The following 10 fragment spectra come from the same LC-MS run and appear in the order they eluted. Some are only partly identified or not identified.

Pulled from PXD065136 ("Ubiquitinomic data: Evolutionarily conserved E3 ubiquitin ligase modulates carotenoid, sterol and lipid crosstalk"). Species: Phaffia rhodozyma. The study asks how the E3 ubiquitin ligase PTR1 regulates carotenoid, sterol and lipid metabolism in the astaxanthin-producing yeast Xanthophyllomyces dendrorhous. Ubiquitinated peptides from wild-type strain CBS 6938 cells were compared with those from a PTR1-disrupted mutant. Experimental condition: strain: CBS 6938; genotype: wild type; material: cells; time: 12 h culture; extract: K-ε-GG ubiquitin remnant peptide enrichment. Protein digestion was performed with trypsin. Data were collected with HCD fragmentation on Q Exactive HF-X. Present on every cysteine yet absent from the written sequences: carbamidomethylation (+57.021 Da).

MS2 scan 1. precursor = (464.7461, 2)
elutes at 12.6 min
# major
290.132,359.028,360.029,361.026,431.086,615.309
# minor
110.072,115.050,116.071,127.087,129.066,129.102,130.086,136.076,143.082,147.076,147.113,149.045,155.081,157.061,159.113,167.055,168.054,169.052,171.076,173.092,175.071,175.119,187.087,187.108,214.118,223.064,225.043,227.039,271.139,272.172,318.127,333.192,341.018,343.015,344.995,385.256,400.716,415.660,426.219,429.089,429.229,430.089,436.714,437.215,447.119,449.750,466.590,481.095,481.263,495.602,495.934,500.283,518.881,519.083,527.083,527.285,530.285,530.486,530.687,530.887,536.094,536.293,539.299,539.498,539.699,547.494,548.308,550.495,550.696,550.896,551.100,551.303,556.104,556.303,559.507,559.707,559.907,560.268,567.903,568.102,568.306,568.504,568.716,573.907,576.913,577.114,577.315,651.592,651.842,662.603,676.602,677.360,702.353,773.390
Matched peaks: 175.119: y1+, 272.172: y2+, 385.256: y3+, 429.229: y6++, 500.283: y4+, 615.309: y5+
Suggested sequence: AK(gg)DDIPR
Confidence: 90%
Precursor neutral mass: 927.478 Da | Order not fixed by the main ion series: none

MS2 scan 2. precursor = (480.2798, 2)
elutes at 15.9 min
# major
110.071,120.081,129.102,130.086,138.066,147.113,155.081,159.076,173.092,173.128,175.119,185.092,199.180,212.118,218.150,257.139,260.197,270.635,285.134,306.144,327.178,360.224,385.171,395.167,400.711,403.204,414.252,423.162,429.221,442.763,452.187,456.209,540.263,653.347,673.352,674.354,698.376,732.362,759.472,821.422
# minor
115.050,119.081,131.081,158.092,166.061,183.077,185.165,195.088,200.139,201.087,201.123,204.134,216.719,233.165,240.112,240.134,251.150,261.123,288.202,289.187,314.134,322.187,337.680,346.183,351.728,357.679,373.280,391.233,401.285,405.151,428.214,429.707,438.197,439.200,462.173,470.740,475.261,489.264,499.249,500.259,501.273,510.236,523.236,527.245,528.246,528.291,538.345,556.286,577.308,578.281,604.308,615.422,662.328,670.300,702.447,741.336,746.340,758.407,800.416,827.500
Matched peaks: 129.102: y1-H2O+, 130.086: y1-NH3+, 147.113: y1+, 173.092: a2+, 183.077: b2-H2O+, 201.087: b2+, 260.197: y2+, 285.134: b5-H2O++, 351.728: y5++, 373.280: y3+, 615.422: y4+, 702.447: y5+, 759.472: y6+
Suggested sequence: EAGSK(gg)LLK
Confidence: 90%
Precursor neutral mass: 958.545 Da | Order not fixed by the main ion series: E1-A2
Apparently also in the isolation window: TGFIHGGNR [z=2] - 159.076: b2+, 175.119: y1+, 306.144: b3+, 346.183: y3+, 403.204: y4+, 540.263: y5+, 556.286: b5+, 653.347: y6+, 800.416: y7+

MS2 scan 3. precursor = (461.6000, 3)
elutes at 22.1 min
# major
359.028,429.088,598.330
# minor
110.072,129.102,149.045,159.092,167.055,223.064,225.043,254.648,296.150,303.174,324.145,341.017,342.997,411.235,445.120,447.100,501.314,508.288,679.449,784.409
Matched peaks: 501.314: y5+
Suggested sequence: TRPGEK(gg)VGIVGR
Confidence: 55%
Precursor neutral mass: 1381.778 Da

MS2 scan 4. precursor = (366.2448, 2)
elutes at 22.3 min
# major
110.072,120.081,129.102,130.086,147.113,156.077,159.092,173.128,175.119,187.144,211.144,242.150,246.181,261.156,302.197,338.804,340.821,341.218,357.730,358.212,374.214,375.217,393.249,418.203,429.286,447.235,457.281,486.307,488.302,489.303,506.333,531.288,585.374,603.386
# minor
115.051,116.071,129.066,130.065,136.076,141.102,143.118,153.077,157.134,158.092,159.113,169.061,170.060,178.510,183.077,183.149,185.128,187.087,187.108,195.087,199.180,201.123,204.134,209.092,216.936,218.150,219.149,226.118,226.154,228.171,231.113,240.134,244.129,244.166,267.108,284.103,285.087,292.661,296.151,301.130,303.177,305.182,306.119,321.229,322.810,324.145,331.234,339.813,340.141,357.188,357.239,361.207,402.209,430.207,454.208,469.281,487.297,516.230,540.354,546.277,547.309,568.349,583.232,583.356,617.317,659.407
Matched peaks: none made
Suggested sequence: no confident match
Precursor neutral mass: 730.475 Da

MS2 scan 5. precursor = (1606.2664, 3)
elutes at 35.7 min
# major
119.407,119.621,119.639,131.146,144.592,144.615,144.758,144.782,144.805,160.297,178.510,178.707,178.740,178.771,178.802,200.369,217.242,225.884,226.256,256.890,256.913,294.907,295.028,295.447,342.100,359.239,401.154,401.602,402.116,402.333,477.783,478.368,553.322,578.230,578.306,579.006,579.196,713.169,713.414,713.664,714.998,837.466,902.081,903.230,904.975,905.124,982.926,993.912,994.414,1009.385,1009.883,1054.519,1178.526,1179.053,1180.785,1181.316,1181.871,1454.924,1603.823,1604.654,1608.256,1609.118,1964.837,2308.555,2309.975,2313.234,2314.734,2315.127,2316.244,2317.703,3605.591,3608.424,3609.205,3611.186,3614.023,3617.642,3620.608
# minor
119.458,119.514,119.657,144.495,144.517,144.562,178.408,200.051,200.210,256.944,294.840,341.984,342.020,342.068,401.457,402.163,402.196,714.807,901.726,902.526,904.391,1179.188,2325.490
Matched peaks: none made
Suggested sequence: unknown
Precursor neutral mass: 4815.777 Da

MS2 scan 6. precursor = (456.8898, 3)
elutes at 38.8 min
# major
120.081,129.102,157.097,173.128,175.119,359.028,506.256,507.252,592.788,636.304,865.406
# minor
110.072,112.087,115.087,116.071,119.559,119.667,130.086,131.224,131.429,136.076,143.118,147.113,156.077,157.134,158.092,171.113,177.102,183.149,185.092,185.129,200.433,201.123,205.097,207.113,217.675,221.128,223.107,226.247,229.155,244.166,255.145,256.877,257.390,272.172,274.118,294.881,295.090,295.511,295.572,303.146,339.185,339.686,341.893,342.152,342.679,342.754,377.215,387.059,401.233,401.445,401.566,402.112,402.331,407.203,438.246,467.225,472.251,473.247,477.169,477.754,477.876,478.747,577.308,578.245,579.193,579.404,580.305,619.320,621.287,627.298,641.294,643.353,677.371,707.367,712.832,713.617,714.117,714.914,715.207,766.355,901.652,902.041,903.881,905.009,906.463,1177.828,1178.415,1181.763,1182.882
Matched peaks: none made
Suggested sequence: none found
Precursor neutral mass: 1367.648 Da

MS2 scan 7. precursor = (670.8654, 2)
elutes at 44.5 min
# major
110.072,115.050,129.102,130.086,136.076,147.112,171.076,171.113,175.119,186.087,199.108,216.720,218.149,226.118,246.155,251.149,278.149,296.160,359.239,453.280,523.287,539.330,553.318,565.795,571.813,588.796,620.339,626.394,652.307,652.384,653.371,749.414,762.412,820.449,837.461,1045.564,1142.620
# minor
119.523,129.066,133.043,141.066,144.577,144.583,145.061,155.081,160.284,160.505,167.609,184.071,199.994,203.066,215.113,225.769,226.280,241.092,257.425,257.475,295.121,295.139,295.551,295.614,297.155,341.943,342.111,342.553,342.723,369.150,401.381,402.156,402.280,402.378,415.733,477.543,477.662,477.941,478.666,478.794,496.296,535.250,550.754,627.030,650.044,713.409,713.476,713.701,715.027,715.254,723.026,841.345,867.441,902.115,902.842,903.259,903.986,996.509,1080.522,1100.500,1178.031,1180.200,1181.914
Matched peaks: 129.102: y1-H2O+, 130.086: y1-NH3+, 136.076: imm(Y), 147.112: y1+, 171.113: a2+, 199.108: b2+, 218.149: y2+, 278.149: b3-H2O+, 296.160: b3+, 297.155: internal PQA, 523.287: y10++, 571.813: y11++, 620.339: y12++, 749.414: y7+, 820.449: y8+, 1045.564: y10+, 1142.620: y11+
Suggested sequence: TPPPQAPSAIYAK
Confidence: 90%
Precursor neutral mass: 1339.716 Da | Order not fixed by the main ion series: P4-Q5, P7-Y11

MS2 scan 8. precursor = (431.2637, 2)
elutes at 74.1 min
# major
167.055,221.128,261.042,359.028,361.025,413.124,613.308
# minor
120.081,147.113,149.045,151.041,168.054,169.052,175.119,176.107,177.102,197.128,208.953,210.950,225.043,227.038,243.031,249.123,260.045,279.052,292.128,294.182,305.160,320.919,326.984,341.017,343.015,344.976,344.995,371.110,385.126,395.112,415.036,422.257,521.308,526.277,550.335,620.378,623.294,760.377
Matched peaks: 120.081: imm(F), 147.113: y1+, 294.182: y2+, 422.257: prec-H2O++, 521.308: y4+, 550.335: b5-H2O+, 620.378: y5+
Suggested sequence: QLVNLFK
Confidence: 65%
Precursor neutral mass: 860.513 Da

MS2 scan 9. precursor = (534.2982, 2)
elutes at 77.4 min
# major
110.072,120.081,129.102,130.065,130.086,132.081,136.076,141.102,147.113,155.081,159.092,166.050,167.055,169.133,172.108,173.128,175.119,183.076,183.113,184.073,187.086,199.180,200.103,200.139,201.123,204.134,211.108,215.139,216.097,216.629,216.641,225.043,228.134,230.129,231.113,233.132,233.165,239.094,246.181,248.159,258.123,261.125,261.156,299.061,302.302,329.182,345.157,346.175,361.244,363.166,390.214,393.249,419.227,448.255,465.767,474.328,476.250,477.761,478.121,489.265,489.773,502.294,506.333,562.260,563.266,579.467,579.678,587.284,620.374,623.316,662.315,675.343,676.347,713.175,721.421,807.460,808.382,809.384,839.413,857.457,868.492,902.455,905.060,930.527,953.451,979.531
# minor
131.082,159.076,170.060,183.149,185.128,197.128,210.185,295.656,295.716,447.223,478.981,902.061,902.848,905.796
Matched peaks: 120.081: imm(F), 129.102: y1-H2O+, 130.086: y1-NH3+, 147.113: y1+, 172.108: a3+, 200.103: b3+, 246.181: y2+, 393.249: y3+, 419.227: internal GFLT, 489.773: y10-H2O++, 675.343: b8+, 868.492: y8+, 979.531: y10-NH3+
Suggested sequence: AGAGFLTGFVK
Confidence: 30%
Also possible: M(ox)LGEFLITK (15%)
Precursor neutral mass: 1066.582 Da

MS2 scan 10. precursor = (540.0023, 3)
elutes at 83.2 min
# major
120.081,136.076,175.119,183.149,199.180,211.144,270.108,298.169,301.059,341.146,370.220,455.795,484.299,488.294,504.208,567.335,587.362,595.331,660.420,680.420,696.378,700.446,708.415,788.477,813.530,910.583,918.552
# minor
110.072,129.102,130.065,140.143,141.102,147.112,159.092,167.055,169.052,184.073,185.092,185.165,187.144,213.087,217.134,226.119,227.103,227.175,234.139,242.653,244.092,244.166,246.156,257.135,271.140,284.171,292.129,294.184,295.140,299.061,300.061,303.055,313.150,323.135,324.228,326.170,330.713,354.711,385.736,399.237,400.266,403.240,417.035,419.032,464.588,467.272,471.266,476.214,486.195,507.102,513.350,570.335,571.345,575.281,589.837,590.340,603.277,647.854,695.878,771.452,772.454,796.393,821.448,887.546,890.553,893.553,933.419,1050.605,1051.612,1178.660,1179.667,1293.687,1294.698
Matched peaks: none made
Suggested sequence: no confident match
Precursor neutral mass: 1616.985 Da